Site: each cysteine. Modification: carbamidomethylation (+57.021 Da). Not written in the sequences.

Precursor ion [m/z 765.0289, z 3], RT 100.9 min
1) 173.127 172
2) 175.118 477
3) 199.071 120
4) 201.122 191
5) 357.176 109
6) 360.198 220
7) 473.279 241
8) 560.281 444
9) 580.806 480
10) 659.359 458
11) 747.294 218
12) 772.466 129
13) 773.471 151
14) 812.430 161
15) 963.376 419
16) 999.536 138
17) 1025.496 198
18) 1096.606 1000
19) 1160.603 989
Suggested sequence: AEAM(+15.99)QEASEAVPSGM(+15.99)LSVLGQR (highly likely)
Theoretical neutral mass: 2292.0726 Da; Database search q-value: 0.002; Protein match: Malonyl-CoA-acyl carrier protein transacylase, mitochondrial (Mcat, Q8R3F5); Protein positions: 177-198; Observed mass: 2292.065 Da; Residues whose order the peaks leave open: A1-A7, S8-E9, A10-V11, P12-M15, L16-V18, G20-Q21
Assignments: y1 175.118; y3 360.198; y4 473.279; y7 772.466; y11 1160.603; y11^2+ 580.806; b7 747.294; b9 963.376; y11-CH4SO 1096.606; internal LS-CO 173.127; internal LS 201.122

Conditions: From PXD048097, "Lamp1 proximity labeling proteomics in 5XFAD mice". The biological material was derived from Mus musculus. Peptides were generated by digestion with trypsin. For these measurements the instrument was Q Exactive and fragmentation was done by HCD.